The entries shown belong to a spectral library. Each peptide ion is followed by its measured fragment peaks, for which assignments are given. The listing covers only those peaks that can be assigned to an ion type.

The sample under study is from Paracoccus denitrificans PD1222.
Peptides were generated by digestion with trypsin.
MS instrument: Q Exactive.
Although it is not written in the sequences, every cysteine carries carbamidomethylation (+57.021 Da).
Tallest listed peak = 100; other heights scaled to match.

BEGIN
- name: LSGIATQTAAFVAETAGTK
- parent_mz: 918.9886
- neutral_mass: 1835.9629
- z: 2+
mz|Height|Annotation
343.235|100.0|a4
258.145|96.0|b3
1166.609|94.8|y12
1395.714|93.5|y14
240.134|90.5|b3-H2O
1065.558|82.1|y11
1466.737|80.4|y15
994.519|72.7|y10
677.352|72.3|y7
329.182|70.5|int SGIA
300.157|54.7|int VAE
1294.673|50.2|y13
477.269|48.1|y5
776.419|45.0|y8
923.480|38.8|y9
230.114|31.8|int TAG
371.230|31.0|b4
201.124|30.9|b2
525.304|19.2|b6-H2O
414.272|19.0|a5
442.270|18.2|b5
376.218|17.0|y4
606.310|12.4|y6
305.183|12.2|y3
242.151|11.9|int GIA
END
Conf.: confident

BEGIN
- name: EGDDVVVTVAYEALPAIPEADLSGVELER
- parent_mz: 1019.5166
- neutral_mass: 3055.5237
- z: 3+
mz|Height|Annotation
1314.656|100.0|y12
1595.831|29.5|y15
657.831|17.3|y12^2+
282.181|14.7|int ALP
789.412|12.5|y7
985.489|10.5|b10
1088.558|10.4|y10
615.262|9.9|b6
902.496|9.8|y8
1348.626|9.7|b13
714.330|9.2|b7
413.167|9.1|int PEAD
702.380|8.8|y6
1017.524|8.7|y9
797.366|8.4|b8-H2O
896.436|8.1|b9-H2O
364.150|6.9|int AYE
227.103|6.9|int PE
498.185|6.5|b5-H2O
516.195|6.0|b5
298.142|5.8|int PEA
967.468|5.1|b10-H2O
546.295|4.5|y4
1217.610|4.3|y11
914.451|4.3|b9
399.116|4.1|b4-H2O
1330.625|4.0|b13-H2O
1148.539|3.9|b11
597.254|3.8|b6-H2O
1277.592|3.8|b12
1427.737|3.7|y13
417.127|3.1|b4
293.113|2.8|int YE
1461.719|2.8|b14
488.201|2.7|a5
435.187|2.7|int AYEA
417.247|2.6|y3
696.320|2.6|b7-H2O
314.172|2.4|y5-H2O^2+
235.109|2.4|int AY
1443.703|2.3|b14-H2O
613.284|2.3|int PEADLS
1130.530|2.1|b11-H2O
1296.656|2.0|y12-H2O
526.252|1.5|int PEADL
815.390|1.4|b8
END
Conf.: confident

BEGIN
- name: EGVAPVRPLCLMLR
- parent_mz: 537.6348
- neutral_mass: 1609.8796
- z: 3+
mz|Height|Annotation
627.863|100.0|y10^2+
663.381|39.5|y11^2+
268.130|25.2|b3-H2O
187.072|21.7|b2
175.119|21.1|y1
902.502|15.2|y7
579.337|14.6|y9^2+
183.149|9.9|int PL-CO
169.061|8.5|b2-H2O
169.134|8.2|int PV-CO
529.800|7.9|y8^2+
286.139|7.6|b3
211.144|7.0|int PL
353.230|5.9|int PVR
532.328|5.6|y4
143.118|5.3|int VA-CO
741.427|5.2|y13^2+
619.350|5.1|y10-NH3^2+
712.914|4.2|y12^2+
159.077|3.5|a2
171.113|3.3|int VA
197.128|3.1|int PV
288.203|3.0|y2
271.177|3.0|y2-NH3
339.167|2.9|b4-H2O
258.145|2.9|a3
133.043|2.7|immonium C(cam)
112.087|2.6|immonium R-NH3
158.093|2.5|y1-NH3
END
Conf.: confident

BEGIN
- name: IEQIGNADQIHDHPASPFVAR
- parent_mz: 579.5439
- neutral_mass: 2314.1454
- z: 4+
mz|Height|Annotation
215.139|100.0|a2
844.468|93.0|y8
243.134|62.3|b2
676.379|54.3|y6
589.347|50.4|y5
916.445|44.2|y17^2+
371.192|40.1|b3
981.527|33.0|y9
422.738|32.2|y8^2+
175.119|31.5|y1
617.311|30.1|y11^2+
795.394|28.1|y14^2+
258.108|27.1|int EQ
240.098|27.0|int EQ-H2O
172.072|24.7|int GN
830.914|23.6|y15^2+
747.420|21.9|y7
253.093|20.7|int HD
673.852|17.0|y12^2+
738.384|16.9|y13^2+ isotope
729.372|16.8|y13-NH3^2+
169.098|16.0|int PA
737.886|15.9|y13^2+
1233.604|13.5|y11
295.176|13.2|y5^2+
1096.556|12.9|y10
887.937|11.5|y16^2+
492.294|11.1|y4
256.129|10.4|int PAS
225.123|9.9|b2-H2O
972.995|9.7|y18^2+
345.224|9.6|y3
907.935|9.6|y17-NH3^2+
END
Conf.: confident

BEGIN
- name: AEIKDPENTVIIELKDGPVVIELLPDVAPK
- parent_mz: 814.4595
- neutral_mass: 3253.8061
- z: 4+
mz|Height|Annotation
626.352|100.0|y6
739.435|40.3|y7
852.516|36.2|y8
244.166|33.8|y2
1081.597|28.9|b20^2+ isotope
981.568|27.0|y9
243.134|21.1|int EI
1031.562|20.4|b19^2+
1081.097|19.1|b20^2+
1097.544|17.3|b10
383.193|15.2|b7-H2O^2+
414.274|14.8|y4
312.156|14.3|int PDV
1210.629|13.8|b11
557.297|13.3|b5
356.219|13.1|int IIE
998.479|12.0|b9
933.495|11.4|b17^2+
315.202|11.2|y3
1094.655|11.2|y10
838.463|10.0|b15-H2O^2+
490.739|9.5|b9-H2O^2+
605.819|8.8|b11^2+
980.474|8.3|b9-H2O
1323.716|8.1|b12
499.743|8.0|b9^2+
549.279|8.0|b10^2+
765.387|7.6|b7-H2O
1452.769|7.0|b13
313.680|6.8|y6^2+
540.272|6.8|b5-NH3
783.395|6.2|b7
1193.660|6.2|b22-NH3^2+
1202.155|6.0|b22^2+
897.437|5.5|b8
1566.853|5.2|b14 isotope
342.204|4.9|int VIE
1072.569|3.0|b20-NH3^2+
1565.845|3.0|b14
314.173|2.8|b3
END
Conf.: confident

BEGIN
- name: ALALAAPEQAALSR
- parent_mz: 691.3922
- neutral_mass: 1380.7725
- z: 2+
mz|Height|Annotation
871.463|100.0|y8
256.166|92.5|b3
185.129|63.1|b2
942.499|51.7|y9
1013.539|43.3|y10
327.203|35.9|int ALAA
157.134|32.1|a2
440.287|15.0|b5
175.119|12.7|y1
369.251|11.4|b4
341.255|8.5|a4
436.234|5.4|y8^2+
412.294|4.8|a5
169.097|4.0|int AP
645.361|3.8|y6
1197.655|3.7|y12
141.102|3.6|int AP-CO
102.056|2.7|immonium E
158.092|2.5|y1-NH3
END
Conf.: confident